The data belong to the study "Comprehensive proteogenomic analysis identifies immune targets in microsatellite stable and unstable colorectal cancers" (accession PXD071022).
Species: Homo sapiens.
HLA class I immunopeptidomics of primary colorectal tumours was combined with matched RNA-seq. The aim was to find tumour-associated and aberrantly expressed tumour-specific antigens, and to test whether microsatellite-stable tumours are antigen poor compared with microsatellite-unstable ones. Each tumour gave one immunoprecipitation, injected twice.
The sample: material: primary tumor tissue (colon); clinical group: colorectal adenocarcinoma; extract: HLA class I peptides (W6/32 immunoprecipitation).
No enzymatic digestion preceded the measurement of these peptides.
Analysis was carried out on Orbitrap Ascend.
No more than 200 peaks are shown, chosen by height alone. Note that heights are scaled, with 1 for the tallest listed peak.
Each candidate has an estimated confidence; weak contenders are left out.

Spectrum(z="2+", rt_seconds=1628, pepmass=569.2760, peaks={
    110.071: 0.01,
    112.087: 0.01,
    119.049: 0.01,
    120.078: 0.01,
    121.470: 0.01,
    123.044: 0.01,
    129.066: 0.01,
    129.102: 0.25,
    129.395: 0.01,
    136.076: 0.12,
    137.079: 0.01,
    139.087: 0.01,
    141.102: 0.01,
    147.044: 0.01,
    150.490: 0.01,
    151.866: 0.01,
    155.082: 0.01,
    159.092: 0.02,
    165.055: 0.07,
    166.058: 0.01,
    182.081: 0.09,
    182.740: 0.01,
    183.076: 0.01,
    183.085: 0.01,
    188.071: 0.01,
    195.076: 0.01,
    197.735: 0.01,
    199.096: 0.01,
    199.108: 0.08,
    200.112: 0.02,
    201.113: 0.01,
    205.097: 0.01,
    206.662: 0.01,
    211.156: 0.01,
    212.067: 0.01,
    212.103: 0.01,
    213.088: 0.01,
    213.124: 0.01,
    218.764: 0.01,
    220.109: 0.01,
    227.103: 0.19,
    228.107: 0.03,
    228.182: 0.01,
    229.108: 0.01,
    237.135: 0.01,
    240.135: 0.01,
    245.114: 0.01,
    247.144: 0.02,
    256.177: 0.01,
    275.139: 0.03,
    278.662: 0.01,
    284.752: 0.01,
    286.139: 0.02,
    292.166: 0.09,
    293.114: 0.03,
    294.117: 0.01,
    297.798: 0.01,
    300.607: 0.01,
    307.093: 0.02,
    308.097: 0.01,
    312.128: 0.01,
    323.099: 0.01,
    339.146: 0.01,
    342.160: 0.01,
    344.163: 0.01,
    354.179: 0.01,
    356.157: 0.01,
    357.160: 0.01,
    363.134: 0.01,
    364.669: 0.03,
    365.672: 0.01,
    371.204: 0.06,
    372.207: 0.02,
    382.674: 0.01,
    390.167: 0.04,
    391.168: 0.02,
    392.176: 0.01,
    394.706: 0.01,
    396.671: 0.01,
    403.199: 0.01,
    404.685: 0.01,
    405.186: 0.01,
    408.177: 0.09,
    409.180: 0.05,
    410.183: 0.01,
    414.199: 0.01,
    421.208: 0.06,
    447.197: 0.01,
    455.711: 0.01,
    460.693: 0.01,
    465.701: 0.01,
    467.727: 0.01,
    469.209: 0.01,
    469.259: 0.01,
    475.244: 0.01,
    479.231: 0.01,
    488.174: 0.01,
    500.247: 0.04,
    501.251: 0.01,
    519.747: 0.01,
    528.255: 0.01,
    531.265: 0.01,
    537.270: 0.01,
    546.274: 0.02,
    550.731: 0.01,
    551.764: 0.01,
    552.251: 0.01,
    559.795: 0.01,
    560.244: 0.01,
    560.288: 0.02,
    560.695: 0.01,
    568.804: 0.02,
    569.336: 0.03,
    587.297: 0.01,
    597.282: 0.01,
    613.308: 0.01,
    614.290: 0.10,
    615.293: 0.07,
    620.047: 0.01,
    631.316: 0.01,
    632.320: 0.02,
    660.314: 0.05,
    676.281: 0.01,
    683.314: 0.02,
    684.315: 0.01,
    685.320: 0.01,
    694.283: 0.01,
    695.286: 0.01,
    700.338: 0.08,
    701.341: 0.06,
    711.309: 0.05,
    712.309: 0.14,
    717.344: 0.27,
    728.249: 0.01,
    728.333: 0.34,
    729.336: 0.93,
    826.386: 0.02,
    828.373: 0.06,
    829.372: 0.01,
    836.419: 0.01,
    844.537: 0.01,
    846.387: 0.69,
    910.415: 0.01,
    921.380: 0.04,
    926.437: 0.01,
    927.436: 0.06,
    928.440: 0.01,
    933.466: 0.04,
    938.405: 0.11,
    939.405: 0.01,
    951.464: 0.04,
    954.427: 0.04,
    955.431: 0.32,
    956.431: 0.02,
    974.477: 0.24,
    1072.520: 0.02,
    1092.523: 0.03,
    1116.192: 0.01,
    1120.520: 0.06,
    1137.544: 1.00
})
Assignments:
- 205.097: y1
- 475.244: y3
- 717.344: y6
- 846.387: y7
- 974.477: y8
- 292.166: b2
- 421.208: b3
- 828.373: y7-H2O
- 479.231: y8-NH3^2+
- 275.139: b2-NH3
- 403.199: b3-H2O
- 1137.544: p
- 112.087: immonium R-NH3
- 136.076: immonium Y
- 159.092: immonium W
- 137.079: immonium Y isotope
- 829.372: y7-H2O isotope
Best candidate: YKEGGQRNW
Chance of being right: 0.99
Not ruled out: none
Modified residues: none
Chemical formula: C50H72N16O15
Mass error: +1.0 ppm
Share of listed intensity explained: 37%
Backbone bonds with an ion: 5 of 8
Source protein: Transmembrane protein 19 (TMEM19, Q96HH6)
Residues: 125-133
Species: Homo sapiens
Residues whose order the peaks leave open: G4-Q6, R7-N8
Likely co-fragmented peptide: RVDENNPEY [z=2] - y1 182.081, b2 256.177, b3 371.204, y3 408.177, b4 500.247, b5 614.290, b6 728.333, b8 954.427